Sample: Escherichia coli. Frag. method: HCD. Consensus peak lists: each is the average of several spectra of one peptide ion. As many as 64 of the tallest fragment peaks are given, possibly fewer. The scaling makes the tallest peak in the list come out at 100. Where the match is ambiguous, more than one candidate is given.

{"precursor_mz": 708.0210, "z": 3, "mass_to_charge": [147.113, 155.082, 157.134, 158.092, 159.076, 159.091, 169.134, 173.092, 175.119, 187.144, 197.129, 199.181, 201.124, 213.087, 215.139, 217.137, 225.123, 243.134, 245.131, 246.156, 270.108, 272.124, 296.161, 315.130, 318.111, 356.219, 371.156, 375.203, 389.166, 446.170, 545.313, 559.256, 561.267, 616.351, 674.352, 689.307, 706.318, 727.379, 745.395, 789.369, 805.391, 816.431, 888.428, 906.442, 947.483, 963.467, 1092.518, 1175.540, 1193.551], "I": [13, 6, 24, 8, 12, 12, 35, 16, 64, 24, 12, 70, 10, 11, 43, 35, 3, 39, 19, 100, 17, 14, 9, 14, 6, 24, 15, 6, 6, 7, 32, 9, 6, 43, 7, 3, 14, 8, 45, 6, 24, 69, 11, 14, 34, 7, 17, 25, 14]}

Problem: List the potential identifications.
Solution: LMGEQFVTGETIAEALAN(+0.98)AR
Match confidence: almost certain, 99%

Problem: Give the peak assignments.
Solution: y1 (175.119) | y2 (246.156) | y5 (545.313) | y6 (616.351) | y7 (745.395) | y8 (816.431) | b2 (245.131) | b5 (559.256) | b6 (706.318) | b7 (805.391) | b8 (906.442) | b9 (963.467) | b10 (1092.518) | b11 (1193.551) | y1-NH3 (158.092) | y7-H2O (727.379) | b6-NH3 (689.307) | b8-H2O (888.428) | b11-H2O (1175.540) | a2 (217.137) | internal-TG (159.076) | internal-TI-CO (187.144) | internal-TI-H2O (197.129) | internal-VT (201.124) | internal-TI (215.139) | internal-AEA (272.124) | internal-GEQ (315.130) | internal-MGE (318.111) | internal-QFV (375.203) | internal-TGET (389.166) | internal-MGEQ (446.170)

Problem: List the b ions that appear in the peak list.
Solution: b2, b5, b6, b7, b8, b9, b10 and b11.

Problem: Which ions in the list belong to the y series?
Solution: y1, y2, y5, y6, y7 and y8.

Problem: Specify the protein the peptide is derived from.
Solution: Bifunctional protein PutA (putA, P09546), residues 254 to 273.